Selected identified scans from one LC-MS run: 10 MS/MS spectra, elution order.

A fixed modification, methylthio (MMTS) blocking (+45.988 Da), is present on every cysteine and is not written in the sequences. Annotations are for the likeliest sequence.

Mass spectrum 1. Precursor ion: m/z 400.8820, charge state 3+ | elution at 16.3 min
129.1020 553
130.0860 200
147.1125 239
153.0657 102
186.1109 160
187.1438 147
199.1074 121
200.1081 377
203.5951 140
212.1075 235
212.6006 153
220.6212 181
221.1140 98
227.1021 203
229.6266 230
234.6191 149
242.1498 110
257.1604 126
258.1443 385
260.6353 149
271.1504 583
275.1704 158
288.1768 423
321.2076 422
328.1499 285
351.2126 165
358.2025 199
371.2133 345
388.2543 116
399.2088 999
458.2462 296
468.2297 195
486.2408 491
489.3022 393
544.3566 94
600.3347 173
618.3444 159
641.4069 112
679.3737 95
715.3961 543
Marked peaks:
* 147.11 = y1
* 275.17 = y2
* 388.25 = y3
* 489.30 = y4
* 618.34 = y5
* 715.40 = y6
* 358.20 = y6^2
* 271.15 = b2
* 399.21 = b3
* 200.11 = b3^2
* 486.24 = b4
* 129.10 = y1-H2O
* 130.09 = y1-NH3
* 257.16 = y2-H2O
* 258.14 = y2-NH3
* 600.33 = y5-H2O
* 468.23 = b4-H2O
* 234.62 = b4-H2O^2
* 371.21 = a3
* 458.25 = a4
* 199.11 = PE-CO internal
* 227.10 = PE internal
* 242.15 = LQ internal
* 328.15 = PET internal
Best match: RNQSPETLQK (very high)

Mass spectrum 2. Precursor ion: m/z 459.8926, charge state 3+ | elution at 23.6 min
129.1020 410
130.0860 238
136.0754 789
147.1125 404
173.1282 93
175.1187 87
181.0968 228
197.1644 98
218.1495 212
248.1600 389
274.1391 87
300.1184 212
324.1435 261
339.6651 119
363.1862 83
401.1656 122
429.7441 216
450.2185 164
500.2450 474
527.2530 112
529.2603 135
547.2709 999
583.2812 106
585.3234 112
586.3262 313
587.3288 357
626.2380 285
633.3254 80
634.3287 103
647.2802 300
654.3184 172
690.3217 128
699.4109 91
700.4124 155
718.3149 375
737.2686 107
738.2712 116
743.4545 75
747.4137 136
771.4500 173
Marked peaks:
* 147.11 = y1
* 248.16 = y2
* 363.19 = y3
* 450.22 = y4
* 547.27 = y5
* 274.14 = y5^2
* 500.25 = b6
* 647.28 = b7
* 324.14 = b7^2
* 718.31 = b8
* 129.10 = y1-H2O
* 130.09 = y1-NH3
* 529.26 = y5-H2O
* 583.28 = b7-CH4SO
* 654.32 = b8-CH4SO
* 690.32 = a8
* 300.12 = PSD internal
* 401.17 = PSDT internal
Best match: KADGAGM(+15.99)ALPSDTK (very high)

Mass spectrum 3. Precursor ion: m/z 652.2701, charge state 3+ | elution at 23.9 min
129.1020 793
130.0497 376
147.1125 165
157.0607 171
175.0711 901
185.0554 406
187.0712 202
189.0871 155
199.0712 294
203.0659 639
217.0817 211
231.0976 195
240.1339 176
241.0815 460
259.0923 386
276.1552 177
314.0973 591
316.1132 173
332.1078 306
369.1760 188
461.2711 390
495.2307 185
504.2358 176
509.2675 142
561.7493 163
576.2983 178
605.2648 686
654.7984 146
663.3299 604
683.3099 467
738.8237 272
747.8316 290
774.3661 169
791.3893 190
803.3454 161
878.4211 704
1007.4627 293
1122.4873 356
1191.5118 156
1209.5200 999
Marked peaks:
* 147.11 = y1
* 276.16 = y2
* 461.27 = y4
* 576.30 = y5
* 663.33 = y6
* 791.39 = y7
* 878.42 = y8
* 1007.46 = y9
* 504.24 = y9^2
* 1122.49 = y10
* 561.75 = y10^2
* 1209.52 = y11
* 605.26 = y11^2
* 654.80 = y12^2
* 683.31 = y13^2
* 747.83 = y14^2
* 203.07 = b2
* 332.11 = b3
* 129.10 = y1-H2O
* 774.37 = y7-NH3
* 495.23 = y9-H2O^2
* 1191.51 = y11-H2O
* 738.82 = y14-H2O^2
* 803.35 = y15-H2O^2
* 185.06 = b2-H2O
* 314.10 = b3-H2O
* 175.07 = a2
* 187.07 = EG internal
* 189.09 = SE-CO internal
* 199.07 = SE-H2O internal
* 217.08 = SE internal
* 231.10 = EE-CO internal
* 241.08 = EE-H2O internal
* 259.09 = EE internal
* 316.11 = EEG internal
Best match: DSEEEGVSDESQSDGKEK (very high)

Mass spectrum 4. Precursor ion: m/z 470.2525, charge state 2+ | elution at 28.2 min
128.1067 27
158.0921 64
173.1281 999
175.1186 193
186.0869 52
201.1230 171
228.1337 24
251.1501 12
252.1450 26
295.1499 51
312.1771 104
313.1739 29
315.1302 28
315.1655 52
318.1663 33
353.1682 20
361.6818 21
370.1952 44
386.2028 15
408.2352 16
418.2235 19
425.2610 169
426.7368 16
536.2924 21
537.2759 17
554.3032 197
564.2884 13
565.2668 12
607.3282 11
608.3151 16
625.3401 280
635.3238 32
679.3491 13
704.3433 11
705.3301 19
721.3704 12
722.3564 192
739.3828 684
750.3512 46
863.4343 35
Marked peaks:
* 175.12 = y1
* 312.18 = y2
* 425.26 = y3
* 554.30 = y4
* 625.34 = y5
* 313.17 = y5^2
* 739.38 = y6
* 370.20 = y6^2
* 426.74 = y7^2
* 201.12 = b2
* 315.17 = b3
* 386.20 = b4
* 158.09 = y1-NH3
* 295.15 = y2-NH3
* 408.24 = y3-NH3
* 536.29 = y4-H2O
* 537.28 = y4-NH3
* 607.33 = y5-H2O
* 608.32 = y5-NH3
* 721.37 = y6-H2O
* 722.36 = y6-NH3
* 361.68 = y6-NH3^2
* 418.22 = y7-NH3^2
* 173.13 = a2
* 186.09 = NA internal
* 228.13 = LN internal
* 251.15 = IH internal
* 315.13 = NAE internal
Best match: SLNAEIHR (very high)

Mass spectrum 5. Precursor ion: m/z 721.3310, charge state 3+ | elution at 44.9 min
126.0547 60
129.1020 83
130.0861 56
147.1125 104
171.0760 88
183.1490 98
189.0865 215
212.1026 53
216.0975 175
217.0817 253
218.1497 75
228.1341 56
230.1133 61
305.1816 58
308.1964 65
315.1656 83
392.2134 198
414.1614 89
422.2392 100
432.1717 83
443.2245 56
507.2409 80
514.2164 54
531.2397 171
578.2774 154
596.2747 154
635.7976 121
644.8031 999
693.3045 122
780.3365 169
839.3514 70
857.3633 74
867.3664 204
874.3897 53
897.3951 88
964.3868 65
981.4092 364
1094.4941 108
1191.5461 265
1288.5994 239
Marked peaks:
* 147.11 = y1
* 218.15 = y2
* 305.18 = y3
* 392.21 = y4
* 507.24 = y5
* 578.28 = y6
* 693.30 = y7
* 780.34 = y8
* 867.37 = y9
* 981.41 = y10
* 1094.49 = y11
* 1191.55 = y12
* 596.27 = y12^2
* 1288.60 = y13
* 644.80 = y13^2
* 217.08 = b2
* 432.17 = b4
* 531.24 = b5
* 874.39 = b8
* 129.10 = y1-H2O
* 130.09 = y1-NH3
* 964.39 = y10-NH3
* 635.80 = y13-H2O^2
* 414.16 = b4-H2O
* 514.22 = b5-NH3
* 857.36 = b8-NH3
* 189.09 = a2
* 212.10 = NP internal
* 216.10 = TN internal
* 228.13 = VQ internal
* 230.11 = QT internal
* 308.20 = PPL internal
* 315.17 = TNV internal
* 422.24 = NPPL internal
* 443.22 = TNVQ internal
Best match: SETNVQTNPPLNSSDADSSAK (very high)

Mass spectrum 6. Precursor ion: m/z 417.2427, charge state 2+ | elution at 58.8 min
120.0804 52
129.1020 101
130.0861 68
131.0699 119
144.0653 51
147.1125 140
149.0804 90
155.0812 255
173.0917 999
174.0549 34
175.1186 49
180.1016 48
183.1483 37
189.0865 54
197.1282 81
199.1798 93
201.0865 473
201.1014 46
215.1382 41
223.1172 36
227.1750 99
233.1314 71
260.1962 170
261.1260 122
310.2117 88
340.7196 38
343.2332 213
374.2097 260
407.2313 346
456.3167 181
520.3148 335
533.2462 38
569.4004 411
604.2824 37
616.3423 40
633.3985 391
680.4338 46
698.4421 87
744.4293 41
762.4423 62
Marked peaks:
* 147.11 = y1
* 260.20 = y2
* 407.23 = y3
* 520.31 = y4
* 633.40 = y5
* 762.44 = y6
* 201.09 = b2
* 129.10 = y1-H2O
* 130.09 = y1-NH3
* 343.23 = y3-CH4SO
* 456.32 = y4-CH4SO
* 569.40 = y5-CH4SO
* 698.44 = y6-CH4SO
* 744.43 = y6-H2O
* 173.09 = a2
* 199.18 = LI-CO internal
* 227.18 = LI internal
* 233.13 = IM(+15.99)-CO internal
* 261.13 = IM(+15.99) internal
* 374.21 = LIM(+15.99) internal
Best match: AELIM(+15.99)LK (very high)

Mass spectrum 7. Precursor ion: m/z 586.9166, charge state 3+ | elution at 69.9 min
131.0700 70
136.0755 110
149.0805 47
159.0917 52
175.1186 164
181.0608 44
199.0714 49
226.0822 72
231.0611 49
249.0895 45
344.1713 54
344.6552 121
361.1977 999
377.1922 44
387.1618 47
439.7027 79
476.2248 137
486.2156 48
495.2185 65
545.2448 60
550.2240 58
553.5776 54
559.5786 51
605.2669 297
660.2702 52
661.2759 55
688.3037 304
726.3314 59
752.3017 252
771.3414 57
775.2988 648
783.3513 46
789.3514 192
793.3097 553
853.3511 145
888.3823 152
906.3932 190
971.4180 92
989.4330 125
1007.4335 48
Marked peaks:
* 175.12 = y1
* 361.20 = y2
* 476.22 = y3
* 605.27 = y4
* 752.30 = y5
* 853.35 = y6
* 793.31 = b6
* 906.39 = b7
* 1007.43 = b8
* 344.17 = y2-NH3
* 688.30 = y5-CH4SO
* 789.35 = y6-CH4SO
* 226.08 = b2-H2O
* 545.24 = b4-H2O
* 660.27 = b5-H2O
* 775.30 = b6-H2O
* 888.38 = b7-H2O
* 989.43 = b8-H2O
* 495.22 = b8-H2O^2
* 231.06 = DD internal
* 249.09 = TM(+15.99) internal
* 387.16 = RDD internal
* 550.22 = YRDD internal
* 136.08 = immonium Y
* 159.09 = immonium W
Best match: ENYRDDLTM(+15.99)EDWR (very high)

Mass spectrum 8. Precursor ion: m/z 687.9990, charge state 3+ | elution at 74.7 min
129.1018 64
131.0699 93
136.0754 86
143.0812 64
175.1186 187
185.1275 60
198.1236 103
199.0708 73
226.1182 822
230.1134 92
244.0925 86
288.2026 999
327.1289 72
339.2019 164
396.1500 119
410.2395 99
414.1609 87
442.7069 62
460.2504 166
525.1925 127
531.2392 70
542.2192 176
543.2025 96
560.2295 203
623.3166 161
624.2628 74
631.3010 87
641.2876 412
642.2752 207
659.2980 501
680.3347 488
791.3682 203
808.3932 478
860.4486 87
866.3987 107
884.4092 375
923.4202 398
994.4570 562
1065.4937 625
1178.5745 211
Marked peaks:
* 175.12 = y1
* 288.20 = y2
* 460.25 = y4
* 623.32 = y5
* 680.33 = y6
* 808.39 = y7
* 923.42 = y8
* 994.46 = y9
* 1065.49 = y10
* 1178.57 = y11
* 230.11 = b2
* 560.23 = b5
* 659.30 = b6
* 884.41 = b8
* 791.37 = y7-NH3
* 327.13 = b3-NH3
* 414.16 = b4-NH3
* 542.22 = b5-H2O
* 543.20 = b5-NH3
* 641.29 = b6-H2O
* 642.28 = b6-NH3
* 866.40 = b8-H2O
* 631.30 = a6
* 143.08 = AA internal
* 185.13 = IA internal
* 198.12 = PQ-CO internal
* 226.12 = PQ internal
* 244.09 = DQ internal
* 339.20 = PQI internal
* 410.24 = PQIA internal
* 136.08 = immonium Y
Best match: QTNSEVPQIAADQGYGDIR (very high)

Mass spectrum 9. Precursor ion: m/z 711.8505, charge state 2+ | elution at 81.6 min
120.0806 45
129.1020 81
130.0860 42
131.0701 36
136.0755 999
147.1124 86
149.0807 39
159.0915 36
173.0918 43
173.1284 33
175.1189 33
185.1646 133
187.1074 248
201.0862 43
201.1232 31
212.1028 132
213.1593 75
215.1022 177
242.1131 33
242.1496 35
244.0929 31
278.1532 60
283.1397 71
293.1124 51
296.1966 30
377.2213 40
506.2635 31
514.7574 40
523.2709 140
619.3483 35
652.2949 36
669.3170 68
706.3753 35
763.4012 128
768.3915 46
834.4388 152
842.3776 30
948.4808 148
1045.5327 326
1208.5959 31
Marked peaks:
* 147.11 = y1
* 278.15 = y2
* 377.22 = y3
* 506.26 = y4
* 619.35 = y5
* 706.38 = y6
* 763.40 = y7
* 834.44 = y8
* 948.48 = y9
* 1045.53 = y10
* 523.27 = y10^2
* 1208.60 = y11
* 215.10 = b2
* 129.10 = y1-H2O
* 130.09 = y1-NH3
* 514.76 = y10-NH3^2
* 187.11 = a2
* 173.13 = SL-CO internal
* 201.12 = SL internal
* 212.10 = PN internal
* 283.14 = PNA internal
* 136.08 = immonium Y
Best match: DVYPNAGSLEVMK (very high)

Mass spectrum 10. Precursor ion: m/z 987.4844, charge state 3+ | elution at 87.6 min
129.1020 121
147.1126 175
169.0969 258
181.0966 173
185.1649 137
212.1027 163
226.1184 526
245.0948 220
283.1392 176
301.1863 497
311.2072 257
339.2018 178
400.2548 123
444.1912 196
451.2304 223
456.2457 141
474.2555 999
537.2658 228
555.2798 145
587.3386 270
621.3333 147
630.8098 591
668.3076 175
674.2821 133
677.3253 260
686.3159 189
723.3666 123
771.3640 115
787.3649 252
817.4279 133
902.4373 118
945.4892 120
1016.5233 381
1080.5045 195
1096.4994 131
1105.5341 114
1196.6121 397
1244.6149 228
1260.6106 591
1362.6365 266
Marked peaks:
* 147.11 = y1
* 474.26 = y4
* 587.34 = y5
* 817.43 = y7
* 945.49 = y8
* 1016.52 = y9
* 1260.61 = y11
* 630.81 = y11^2
* 555.28 = b6
* 686.32 = b7
* 1080.50 = b11
* 1362.64 = b15
* 129.10 = y1-H2O
* 456.25 = y4-H2O
* 1196.61 = y11-CH4SO
* 1244.61 = y25-NH3^2
* 537.27 = b6-H2O
* 668.31 = b7-H2O
* 169.10 = AP internal
* 212.10 = PGG internal
* 226.12 = GAP internal
* 245.09 = PM(+15.99) internal
* 283.14 = APGG internal
* 339.20 = PAGI internal
* 444.19 = PM(+15.99)AQ internal
* 451.23 = PAPGGA internal
* 674.28 = PM(+15.99)AQTE internal
Best match: EGAPTVMPEPAPGGAPAGIPM(+15.99)AQTEIPTEK (high)

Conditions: The sample was prepared from Marchantia polymorpha. Enzymatic digestion was performed using trypsin. Fragmentation: HCD; instrument: Orbitrap Exploris 480.